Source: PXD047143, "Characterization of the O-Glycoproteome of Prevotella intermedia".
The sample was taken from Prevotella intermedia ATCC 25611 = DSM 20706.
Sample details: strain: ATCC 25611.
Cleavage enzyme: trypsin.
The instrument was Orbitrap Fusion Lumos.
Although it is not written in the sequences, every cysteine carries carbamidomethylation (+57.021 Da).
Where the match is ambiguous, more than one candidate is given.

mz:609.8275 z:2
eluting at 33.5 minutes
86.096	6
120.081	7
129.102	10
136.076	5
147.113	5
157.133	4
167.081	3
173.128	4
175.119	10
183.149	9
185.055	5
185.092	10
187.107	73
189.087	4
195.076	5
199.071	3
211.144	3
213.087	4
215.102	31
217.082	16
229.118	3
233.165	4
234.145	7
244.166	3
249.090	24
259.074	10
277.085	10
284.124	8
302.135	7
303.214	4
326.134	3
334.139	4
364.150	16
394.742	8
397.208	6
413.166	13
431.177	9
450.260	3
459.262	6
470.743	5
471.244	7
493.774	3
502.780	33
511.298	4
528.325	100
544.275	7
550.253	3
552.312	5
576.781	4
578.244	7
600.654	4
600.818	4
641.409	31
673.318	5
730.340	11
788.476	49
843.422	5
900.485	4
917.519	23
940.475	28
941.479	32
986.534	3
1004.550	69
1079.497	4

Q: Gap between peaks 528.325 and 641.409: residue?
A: Difference 113.084, in line with leucine or isoleucine (L/I) (residue mass 113.084).

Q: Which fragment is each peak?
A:
- 175.119: y1 +R
- 303.214: y2 +K
- 528.325: y4 +PQ
- 641.409: y5 +L
- 788.476: y6 +F
- 394.742: y6++
- 917.519: y7 +E
- 459.262: y7++
- 1004.550: y8 +S
- 502.780: y8++
- 552.312: y9++ +V
- 215.102: b2 +DV
- 302.135: b3 +S
- 431.177: b4 +E
- 578.244: b5 +F
- 511.298: y4-NH3
- 900.485: y7-NH3
- 450.260: y7-H2O++
- 986.534: y8-H2O
- 493.774: y8-H2O++
- 284.124: b3-H2O
- 413.166: b4-H2O
- 673.318: b6-H2O
- 187.107: a2
- 550.253: a5
- 600.818: prec-H2O++
- 183.149: internal LP-CO
- 189.087: internal SE-CO
- 199.071: internal SE-H2O
- 211.144: internal LP
- 217.082: internal SE
- 364.150: internal SEF
- 86.096: Imm-L/I
- 120.081: Imm-F

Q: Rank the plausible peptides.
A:
* DVSEFLPQKR - 99%
Probable second peptide in the scan: M[+15.9949]EPIGEFYSK (2+, m/z 608.78): y1 147.113, y2 234.145, b2 277.085, y3 397.208, y4 544.275, y6 730.340, y7 843.422, y8 940.475